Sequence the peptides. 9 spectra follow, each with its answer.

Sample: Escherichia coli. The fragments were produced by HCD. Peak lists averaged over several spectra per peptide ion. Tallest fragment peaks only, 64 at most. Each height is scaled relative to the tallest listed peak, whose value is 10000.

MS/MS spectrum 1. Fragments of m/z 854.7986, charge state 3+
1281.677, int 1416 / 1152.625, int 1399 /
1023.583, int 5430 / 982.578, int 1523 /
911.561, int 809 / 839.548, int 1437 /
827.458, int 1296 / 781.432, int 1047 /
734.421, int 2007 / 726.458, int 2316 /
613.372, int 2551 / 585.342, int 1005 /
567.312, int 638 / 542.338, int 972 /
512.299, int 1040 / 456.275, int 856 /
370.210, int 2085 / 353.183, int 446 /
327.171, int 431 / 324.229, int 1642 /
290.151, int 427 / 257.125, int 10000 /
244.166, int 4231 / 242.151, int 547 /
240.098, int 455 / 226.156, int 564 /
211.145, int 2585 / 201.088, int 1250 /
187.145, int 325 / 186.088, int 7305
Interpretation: NAALPN[Deamidated]LFAALLAEEPVEIQNVPK, 90%
Annotation:
* 244.166 = y2 +PK
* 585.342 = y5 +QNV
* 827.458 = y7 +EI
* 1023.583 = y9 +PV
* 512.299 = y9^2
* 1152.625 = y10 +E
* 186.088 = b2 +NA
* 257.125 = b3 +A
* 370.210 = b4 +L
* 226.156 = y2-18
* 781.432 = y14-17^2
* 240.098 = b3-17
* 353.183 = b4-17
* 201.088 = int(AE)
* 211.145 = int(LP)
* 242.151 = int(IQ)
* 290.151 = int(FAA)
* 567.312 = int(PVEIQ)

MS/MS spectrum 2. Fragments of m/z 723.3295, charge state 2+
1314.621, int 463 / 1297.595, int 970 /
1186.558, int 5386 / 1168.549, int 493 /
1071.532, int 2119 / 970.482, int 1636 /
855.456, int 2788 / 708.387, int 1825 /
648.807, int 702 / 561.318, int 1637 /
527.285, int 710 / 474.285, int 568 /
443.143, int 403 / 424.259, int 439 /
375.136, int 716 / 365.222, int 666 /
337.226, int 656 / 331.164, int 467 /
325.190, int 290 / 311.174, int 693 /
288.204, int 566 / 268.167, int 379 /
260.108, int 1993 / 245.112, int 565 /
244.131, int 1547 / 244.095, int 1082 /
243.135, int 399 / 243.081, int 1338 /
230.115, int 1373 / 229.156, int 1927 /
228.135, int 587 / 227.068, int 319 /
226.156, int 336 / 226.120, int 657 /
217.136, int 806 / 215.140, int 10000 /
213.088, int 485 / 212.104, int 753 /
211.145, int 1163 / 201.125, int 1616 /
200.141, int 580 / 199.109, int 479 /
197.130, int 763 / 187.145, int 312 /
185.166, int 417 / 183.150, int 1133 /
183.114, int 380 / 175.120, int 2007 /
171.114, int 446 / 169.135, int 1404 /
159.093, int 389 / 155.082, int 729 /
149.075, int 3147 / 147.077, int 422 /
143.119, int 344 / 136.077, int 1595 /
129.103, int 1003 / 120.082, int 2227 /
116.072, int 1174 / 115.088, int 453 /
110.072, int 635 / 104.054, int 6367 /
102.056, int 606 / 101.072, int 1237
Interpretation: MQDTDFFSWLR, 99%
Annotation:
* 175.120 = y1 +R
* 288.204 = y2 +L
* 474.285 = y3 +W
* 561.318 = y4 +S
* 708.387 = y5 +F
* 855.456 = y6 +F
* 970.482 = y7 +D
* 1071.532 = y8 +T
* 1186.558 = y9 +D
* 1314.621 = y10 +Q
* 260.108 = b2 +MQ
* 375.136 = b3 +D
* 1168.549 = y9-18
* 1297.595 = y10-17
* 648.807 = y10-18^2
* 243.081 = b2-17
* 244.095 = int(QD)
* 101.072 = imm. Q
* 104.054 = imm. M
* 120.082 = imm. F
* 159.093 = imm. W

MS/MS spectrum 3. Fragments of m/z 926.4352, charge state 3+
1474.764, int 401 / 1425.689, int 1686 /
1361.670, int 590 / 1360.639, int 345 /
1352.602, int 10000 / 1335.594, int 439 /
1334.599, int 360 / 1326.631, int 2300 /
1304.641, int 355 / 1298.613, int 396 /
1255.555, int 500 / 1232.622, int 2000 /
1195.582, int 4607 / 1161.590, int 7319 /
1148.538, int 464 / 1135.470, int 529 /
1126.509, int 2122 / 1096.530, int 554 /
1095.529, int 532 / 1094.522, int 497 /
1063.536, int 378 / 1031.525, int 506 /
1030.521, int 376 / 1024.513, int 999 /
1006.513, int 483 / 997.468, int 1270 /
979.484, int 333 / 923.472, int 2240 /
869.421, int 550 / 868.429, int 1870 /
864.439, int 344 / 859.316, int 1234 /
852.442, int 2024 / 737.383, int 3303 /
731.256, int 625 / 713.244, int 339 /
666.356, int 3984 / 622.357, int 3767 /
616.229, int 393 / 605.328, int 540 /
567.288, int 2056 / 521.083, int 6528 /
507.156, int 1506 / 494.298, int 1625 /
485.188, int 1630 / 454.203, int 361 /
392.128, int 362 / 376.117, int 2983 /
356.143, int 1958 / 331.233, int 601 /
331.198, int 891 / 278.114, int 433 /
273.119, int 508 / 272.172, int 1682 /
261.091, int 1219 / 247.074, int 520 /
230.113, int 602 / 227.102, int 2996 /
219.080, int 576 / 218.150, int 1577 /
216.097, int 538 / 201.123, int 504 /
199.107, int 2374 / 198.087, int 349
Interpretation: NTTHLVWATGGGMVPEEEMN[Deamidated]QYLAK, 99%
Protein match: D-serine dehydratase (dsdA, P00926)
Location: 416-440
Annotation:
* 218.150 = y2 +AK
* 331.233 = y3 +L
* 494.298 = y4 +Y
* 622.357 = y5 +Q
* 737.383 = y6 +N[Deamidated]
* 868.429 = y7 +M
* 997.468 = y8 +E
* 1126.509 = y9 +E
* 1255.555 = y10 +E
* 1352.602 = y11 +P
* 216.097 = b2 +NT
* 454.203 = b4 +TH
* 567.288 = b5 +L
* 666.356 = b6 +V
* 852.442 = b7 +W
* 923.472 = b8 +A
* 1024.513 = b9 +T
* 1195.582 = b12 +GGG
* 1326.631 = b13 +M
* 1425.689 = b14 +V
* 201.123 = y2-17
* 605.328 = y5-17
* 1334.599 = y11-18
* 198.087 = b2-18
* 1006.513 = b9-18
* 1063.536 = b10-18
* 1298.613 = a13
* 199.107 = int(PE-28)
* 219.080 = int(MN[Deamidated]-28)
* 227.102 = int(PE)
* 230.113 = int(ATG)
* 247.074 = int(MN[Deamidated])
* 261.091 = int(EM)
* 273.119 = int(TGGG)
* 356.143 = int(PEE)
* 376.117 = int(EMN[Deamidated])
* 485.188 = int(PEEE)
* 616.229 = int(PEEEM)
* 731.256 = int(PEEEMN[Deamidated])
* 869.421 = y7 M+1
* 1335.594 = y11-18 M+1

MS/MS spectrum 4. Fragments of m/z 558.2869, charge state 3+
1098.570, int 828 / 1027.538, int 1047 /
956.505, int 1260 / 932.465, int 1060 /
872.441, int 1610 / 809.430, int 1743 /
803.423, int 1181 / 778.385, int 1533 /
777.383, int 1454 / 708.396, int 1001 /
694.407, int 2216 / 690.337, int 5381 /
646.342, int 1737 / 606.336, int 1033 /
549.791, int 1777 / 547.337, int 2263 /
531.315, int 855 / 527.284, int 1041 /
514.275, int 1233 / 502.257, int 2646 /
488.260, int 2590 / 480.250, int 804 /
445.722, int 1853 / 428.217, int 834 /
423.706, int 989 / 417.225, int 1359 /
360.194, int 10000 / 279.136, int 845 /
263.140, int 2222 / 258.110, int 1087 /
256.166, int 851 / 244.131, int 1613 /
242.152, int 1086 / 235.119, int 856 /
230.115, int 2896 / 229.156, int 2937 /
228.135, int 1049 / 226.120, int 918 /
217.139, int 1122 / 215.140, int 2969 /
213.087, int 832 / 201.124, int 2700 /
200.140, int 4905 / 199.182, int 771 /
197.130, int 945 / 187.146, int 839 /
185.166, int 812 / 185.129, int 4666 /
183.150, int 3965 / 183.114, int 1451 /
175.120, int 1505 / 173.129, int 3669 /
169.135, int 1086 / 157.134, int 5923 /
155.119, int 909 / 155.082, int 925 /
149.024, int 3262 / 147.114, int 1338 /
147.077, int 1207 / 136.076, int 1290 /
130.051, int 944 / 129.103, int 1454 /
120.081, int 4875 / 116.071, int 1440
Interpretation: NLPIETN[Deamidated]IMDLEAAK, 85% / N[Deamidated]LPIETNIMDLEAAK, 5%
Protein match: Alanine--tRNA ligase (alaS, P00957)
Location: 623-637
Annotation (top candidate):
* 147.114 = y1 +K
* 531.315 = y5
* 646.342 = y6 +D
* 777.383 = y7 +M
* 228.135 = b2 +NL
* 129.103 = y1-18
* 201.124 = y2-17
* 200.140 = a2

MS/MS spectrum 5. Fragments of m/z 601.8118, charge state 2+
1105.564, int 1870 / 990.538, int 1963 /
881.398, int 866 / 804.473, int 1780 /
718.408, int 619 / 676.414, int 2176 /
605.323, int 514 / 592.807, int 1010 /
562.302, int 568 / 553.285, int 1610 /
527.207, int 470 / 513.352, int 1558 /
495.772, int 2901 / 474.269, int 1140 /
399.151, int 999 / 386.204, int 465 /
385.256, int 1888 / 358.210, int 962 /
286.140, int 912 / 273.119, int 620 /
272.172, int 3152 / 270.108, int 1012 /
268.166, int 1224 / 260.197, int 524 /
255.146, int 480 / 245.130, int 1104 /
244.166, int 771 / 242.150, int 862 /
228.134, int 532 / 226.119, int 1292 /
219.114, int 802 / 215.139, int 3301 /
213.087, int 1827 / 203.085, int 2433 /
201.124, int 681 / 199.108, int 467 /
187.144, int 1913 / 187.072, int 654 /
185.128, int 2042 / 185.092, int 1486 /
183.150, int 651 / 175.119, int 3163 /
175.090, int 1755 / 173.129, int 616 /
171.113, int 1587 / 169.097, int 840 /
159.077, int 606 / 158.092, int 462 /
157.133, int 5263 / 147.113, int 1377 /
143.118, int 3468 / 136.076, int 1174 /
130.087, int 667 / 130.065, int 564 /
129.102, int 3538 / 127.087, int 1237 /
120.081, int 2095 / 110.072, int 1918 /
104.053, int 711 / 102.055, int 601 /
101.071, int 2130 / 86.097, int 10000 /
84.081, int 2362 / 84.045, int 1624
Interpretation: PDGEQYKLPR, 99%
Protein match: Aerobic respiration control protein ArcA (arcA, P0A9Q1)
Location: 154-163
Annotation:
* 175.119 = y1 +R
* 272.172 = y2 +P
* 385.256 = y3 +L
* 513.352 = y4 +K
* 676.414 = y5 +Y
* 804.473 = y6 +Q
* 990.538 = y8 +GE
* 495.772 = y8^2
* 1105.564 = y9 +D
* 553.285 = y9^2
* 213.087 = b2 +PD
* 270.108 = b3 +G
* 399.151 = b4 +E
* 527.207 = b5 +Q
* 158.092 = y1-17
* 255.146 = y2-17
* 185.092 = a2
* 592.807 = parent-18^2
* 159.077 = int(GE-28)
* 187.072 = int(GE)
* 84.045 = imm. E-18
* 84.081 = imm. K-17
* 86.097 = imm. L/I
* 101.071 = imm. Q
* 102.055 = imm. E
* 136.076 = imm. Y

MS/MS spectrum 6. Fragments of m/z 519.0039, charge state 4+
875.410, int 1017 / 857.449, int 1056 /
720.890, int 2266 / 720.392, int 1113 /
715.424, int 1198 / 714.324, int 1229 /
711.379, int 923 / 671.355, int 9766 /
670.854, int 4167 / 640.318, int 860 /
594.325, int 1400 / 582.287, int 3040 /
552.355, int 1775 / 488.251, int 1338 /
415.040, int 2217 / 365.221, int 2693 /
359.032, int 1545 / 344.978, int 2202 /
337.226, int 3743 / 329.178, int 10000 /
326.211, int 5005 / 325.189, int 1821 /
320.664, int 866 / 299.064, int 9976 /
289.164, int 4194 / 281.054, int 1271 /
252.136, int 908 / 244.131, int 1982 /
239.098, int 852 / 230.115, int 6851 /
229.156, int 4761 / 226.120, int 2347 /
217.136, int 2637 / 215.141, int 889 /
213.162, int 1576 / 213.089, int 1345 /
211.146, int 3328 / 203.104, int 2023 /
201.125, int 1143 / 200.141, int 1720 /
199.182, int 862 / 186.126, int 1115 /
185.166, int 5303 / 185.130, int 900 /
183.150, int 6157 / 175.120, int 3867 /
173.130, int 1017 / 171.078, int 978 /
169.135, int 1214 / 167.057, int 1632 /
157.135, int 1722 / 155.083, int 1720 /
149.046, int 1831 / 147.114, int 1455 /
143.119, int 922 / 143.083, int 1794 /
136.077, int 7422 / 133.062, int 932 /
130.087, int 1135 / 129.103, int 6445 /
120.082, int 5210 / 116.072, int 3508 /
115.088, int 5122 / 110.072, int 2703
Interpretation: NDLSHFPVPFFDPRDNR, 90%
Annotation:
* 175.120 = y1 +R
* 289.164 = y2 +N
* 329.178 = y5^2 +PRD
* 582.287 = y9^2
* 714.324 = b6
* 640.318 = y5-17
* 320.664 = y5-17^2
* 110.072 = imm. H
* 120.082 = imm. F

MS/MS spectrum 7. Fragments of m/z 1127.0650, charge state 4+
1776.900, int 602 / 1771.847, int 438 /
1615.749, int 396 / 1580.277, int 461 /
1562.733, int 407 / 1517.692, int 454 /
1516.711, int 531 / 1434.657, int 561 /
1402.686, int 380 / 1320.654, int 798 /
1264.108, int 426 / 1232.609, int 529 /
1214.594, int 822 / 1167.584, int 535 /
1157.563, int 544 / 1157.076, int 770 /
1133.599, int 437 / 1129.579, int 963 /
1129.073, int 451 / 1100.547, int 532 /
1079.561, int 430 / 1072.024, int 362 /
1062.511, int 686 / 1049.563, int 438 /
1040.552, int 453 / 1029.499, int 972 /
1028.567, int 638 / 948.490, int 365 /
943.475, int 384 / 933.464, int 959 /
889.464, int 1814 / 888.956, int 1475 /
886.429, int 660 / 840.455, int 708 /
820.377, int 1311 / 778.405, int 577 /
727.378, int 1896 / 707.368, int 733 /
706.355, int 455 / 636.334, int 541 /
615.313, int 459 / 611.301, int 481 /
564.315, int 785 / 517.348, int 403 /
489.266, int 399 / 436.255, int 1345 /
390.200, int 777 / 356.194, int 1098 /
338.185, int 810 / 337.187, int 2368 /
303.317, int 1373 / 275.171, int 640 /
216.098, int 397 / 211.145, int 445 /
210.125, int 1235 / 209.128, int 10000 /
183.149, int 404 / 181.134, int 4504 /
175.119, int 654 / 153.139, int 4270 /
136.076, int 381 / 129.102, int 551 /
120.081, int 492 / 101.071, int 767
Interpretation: MNLDWLAYRIAQVQYLVDGLEEIGVVC[Carbamidomethyl]QQAGGHAAFVDAGK, 90%
Protein match: Tryptophanase (tnaA, P0A853)
Location: 326-366
Annotation:
* 275.171 = y3 +AGK
* 390.200 = y4 +D
* 489.266 = y5 +V
* 636.334 = y6 +F
* 707.368 = y7 +A
* 778.405 = y8 +A
* 1029.499 = y11 +GGH
* 1100.547 = y12 +A
* 1516.711 = y15 +C[Carbamidomethyl]QQ
* 1615.749 = y16 +V
* 1771.847 = y18 +GV
* 886.429 = y18^2
* 1072.024 = y21^2 +EEI
* 1157.076 = y23^2 +GL
* 1214.594 = y24^2 +D
* 1264.108 = y25^2 +V
* 1320.654 = y26^2 +L
* 933.464 = b15^2
* 129.102 = y1-18
* 356.194 = int(QVQ)
* 101.071 = imm. Q
* 120.081 = imm. F
* 136.076 = imm. Y
* 1157.563 = y23^2 M+1
* 1517.692 = y15 M+1

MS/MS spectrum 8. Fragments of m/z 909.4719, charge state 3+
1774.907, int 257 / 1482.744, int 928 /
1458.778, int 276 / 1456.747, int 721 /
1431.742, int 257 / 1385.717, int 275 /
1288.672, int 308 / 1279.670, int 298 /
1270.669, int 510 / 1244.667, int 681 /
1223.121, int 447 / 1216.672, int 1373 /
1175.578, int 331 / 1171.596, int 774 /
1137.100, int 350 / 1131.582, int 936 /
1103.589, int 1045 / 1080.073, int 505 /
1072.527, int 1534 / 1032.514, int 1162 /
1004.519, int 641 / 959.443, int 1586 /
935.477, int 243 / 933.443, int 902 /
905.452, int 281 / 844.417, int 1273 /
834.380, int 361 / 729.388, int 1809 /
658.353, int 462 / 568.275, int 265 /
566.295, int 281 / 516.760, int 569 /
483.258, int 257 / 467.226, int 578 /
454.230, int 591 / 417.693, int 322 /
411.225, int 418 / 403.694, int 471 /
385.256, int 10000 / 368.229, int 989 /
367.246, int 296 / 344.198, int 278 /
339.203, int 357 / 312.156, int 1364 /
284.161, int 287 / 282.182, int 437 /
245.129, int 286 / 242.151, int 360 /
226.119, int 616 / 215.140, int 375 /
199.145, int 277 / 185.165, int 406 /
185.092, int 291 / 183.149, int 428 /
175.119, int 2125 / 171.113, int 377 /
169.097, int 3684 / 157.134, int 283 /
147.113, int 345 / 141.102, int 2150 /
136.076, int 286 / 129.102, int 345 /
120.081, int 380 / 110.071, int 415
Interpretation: PAIGDNPFVVVLPDVVIDDASADPLR + a sodium ion in place of a proton (+21.982 Da) (site open), 99%
Protein match: UTP--glucose-1-phosphate uridylyltransferase (galF, P0AAB6)
Location: 119-144
Annotation:
* 175.119 = y1 +R
* 385.256 = y3 +PL
* 658.353 = y6 +SAD
* 729.388 = y7 +A
* 844.417 = y8 +D
* 959.443 = y9 +D
* 1072.527 = y10 +I
* 1171.596 = y11 +V
* 1270.669 = y12 +V
* 1482.744 = y14 +PD
* 1223.121 = y23^2
* 1279.670 = y24^2 +I
* 169.097 = b2 +PA
* 282.182 = b3 +I
* 339.203 = b4 +G
* 834.380 = b8
* 933.443 = b9 +V
* 1032.514 = b10 +V
* 1131.582 = b11 +V
* 1244.667 = b12 +L
* 1456.747 = b14 +PD
* 367.246 = y3-18
* 368.229 = y3-17
* 483.258 = y4-17
* 141.102 = a2
* 905.452 = a9
* 1004.519 = a10
* 1103.589 = a11
* 1216.672 = a12
* 171.113 = int(IG)
* 199.145 = int(VV)
* 242.151 = int(AIG)
* 245.129 = int(PF)
* 312.156 = int(PDV)
* 344.198 = int(PFV)
* 411.225 = int(PDVV)
* 120.081 = imm. F

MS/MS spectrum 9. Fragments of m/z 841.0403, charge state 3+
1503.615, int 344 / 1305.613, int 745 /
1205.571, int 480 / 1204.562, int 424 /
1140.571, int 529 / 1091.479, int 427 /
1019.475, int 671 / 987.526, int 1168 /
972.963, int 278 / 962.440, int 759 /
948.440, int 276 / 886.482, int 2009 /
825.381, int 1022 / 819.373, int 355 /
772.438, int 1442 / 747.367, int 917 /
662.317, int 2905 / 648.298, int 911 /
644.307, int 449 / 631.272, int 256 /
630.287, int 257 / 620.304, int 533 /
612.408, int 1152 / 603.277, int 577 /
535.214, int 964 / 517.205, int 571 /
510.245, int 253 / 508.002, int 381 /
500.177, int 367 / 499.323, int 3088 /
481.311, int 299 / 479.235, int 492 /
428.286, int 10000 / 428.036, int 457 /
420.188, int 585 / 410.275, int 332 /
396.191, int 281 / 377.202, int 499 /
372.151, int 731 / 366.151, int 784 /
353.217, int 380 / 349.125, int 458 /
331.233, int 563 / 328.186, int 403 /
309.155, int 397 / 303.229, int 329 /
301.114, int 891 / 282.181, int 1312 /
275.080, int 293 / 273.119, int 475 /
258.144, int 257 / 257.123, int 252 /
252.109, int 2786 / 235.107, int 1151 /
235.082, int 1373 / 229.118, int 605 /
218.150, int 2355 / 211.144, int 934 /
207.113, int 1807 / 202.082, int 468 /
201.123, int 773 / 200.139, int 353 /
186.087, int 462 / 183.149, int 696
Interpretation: NHNLGDS[Phospho]VN[Deamidated]ALTLEHYPGMTEK, 95% / NHNLGDSVN[Deamidated]ALT[Phospho]LEHYPGMTEK, 5%
Protein match: Molybdopterin synthase catalytic subunit (moaE, P30749)
Location: 40-61
Annotation (top candidate):
* 377.202 = y3 +TEK
* 662.317 = y6 +PGM
* 825.381 = y7 +Y
* 962.440 = y8 +H
* 1091.479 = y9 +E
* 1204.562 = y10 +L
* 1305.613 = y11 +T
* 252.109 = b2 +NH
* 366.151 = b3 +N
* 479.235 = b4 +L
* 258.144 = y2-18
* 644.307 = y6-18
* 235.082 = b2-17
* 349.125 = b3-17
* 819.373 = b8-98
* 1205.571 = y10 M+1